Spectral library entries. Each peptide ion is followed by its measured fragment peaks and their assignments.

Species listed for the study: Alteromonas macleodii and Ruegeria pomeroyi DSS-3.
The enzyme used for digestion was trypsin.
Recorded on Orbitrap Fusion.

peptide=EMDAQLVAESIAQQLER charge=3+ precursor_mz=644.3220
167.081  144
171.112  68 = VA internal
173.092  47 = AE-CO internal
173.128  155 = SI-CO internal
175.119  450 = y1
185.092  54
185.165  118
186.087  202
187.071  57 = DA internal
197.128  114
199.071  44
200.103  119 = AQ internal
201.087  204 = AE internal
201.123  134 = SI internal
215.084  36
215.139  40 = LE-CO internal
227.103  68
228.134  44
233.095  52 = a2
243.079  60 = b2-H2O
243.133  62 = LE internal
246.155  40
247.074  40 = MD internal
257.125  60 = QQ internal
270.108  173 = AES-H2O internal
288.118  54 = AES internal
304.161  125 = y2
315.129  158 = DAQ internal
358.107  156 = b3-H2O
383.191  38
401.149  44
416.262  168
417.247  134 = y3
429.144  152 = b4-H2O
446.172  57 = MDAQ internal
456.107  41
495.833  194
517.311  209
545.305  236 = y4
547.316  136
557.202  150 = b5-H2O
575.213  65 = b5
602.368  49
630.390  131
656.339  46 = y5-NH3
670.283  161 = b6-H2O
673.363  328 = y5
688.297  149 = b6
709.363  63
719.406  46
742.381  142
744.400  1000 = y6
761.430  160
762.376  47
769.357  59 = b7-H2O
787.366  109 = b7
855.470  172
857.484  145 = y7
944.510  279 = y8
946.500  46
963.471  128
1073.557  65 = y9
1144.612  220
1145.596  186
Est. probability: 99%